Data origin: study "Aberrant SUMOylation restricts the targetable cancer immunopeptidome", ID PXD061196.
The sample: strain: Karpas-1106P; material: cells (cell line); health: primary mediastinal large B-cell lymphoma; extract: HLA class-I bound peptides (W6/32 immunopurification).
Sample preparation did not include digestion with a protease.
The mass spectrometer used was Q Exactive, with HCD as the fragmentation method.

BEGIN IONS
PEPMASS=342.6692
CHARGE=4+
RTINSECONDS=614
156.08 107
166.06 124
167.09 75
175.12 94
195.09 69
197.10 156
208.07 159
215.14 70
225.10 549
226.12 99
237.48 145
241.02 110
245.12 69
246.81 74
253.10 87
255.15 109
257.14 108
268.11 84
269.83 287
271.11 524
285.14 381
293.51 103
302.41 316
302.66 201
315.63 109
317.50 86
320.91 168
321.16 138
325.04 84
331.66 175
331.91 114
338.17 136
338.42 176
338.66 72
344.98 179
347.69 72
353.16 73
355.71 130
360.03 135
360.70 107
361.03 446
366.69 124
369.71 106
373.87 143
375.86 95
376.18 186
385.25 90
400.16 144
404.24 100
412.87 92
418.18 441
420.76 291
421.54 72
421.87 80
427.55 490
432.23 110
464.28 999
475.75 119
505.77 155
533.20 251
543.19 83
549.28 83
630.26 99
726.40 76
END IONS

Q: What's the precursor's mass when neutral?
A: Mass (neutral) 1366.648 Da, computed as (m/z − 1.00728) × 4.

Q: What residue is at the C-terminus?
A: Aspartate (D).

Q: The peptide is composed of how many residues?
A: Length: 11 residues.

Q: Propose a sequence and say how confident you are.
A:
#1 SHQKRTPDFHD, 0.99

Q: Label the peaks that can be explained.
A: 197.10 a2, 225.10 b2, 246.81 b6^3, 253.10 y2-H2O, 271.11 y2, 315.63 y5^2, 317.50 b8^3, 320.91 y10^4, 321.16 y10^4 isotope, 338.17 prec-H2O^4, 338.42 prec-NH3^4, 338.66 prec-NH3^4 isotope, 353.16 b3, 360.70 b6-H2O^2, 369.71 b6^2, 400.16 y3-H2O, 418.18 y3, 427.55 y10^3, 475.75 b8^2, 533.20 y4, 549.28 b9^2, 630.26 y5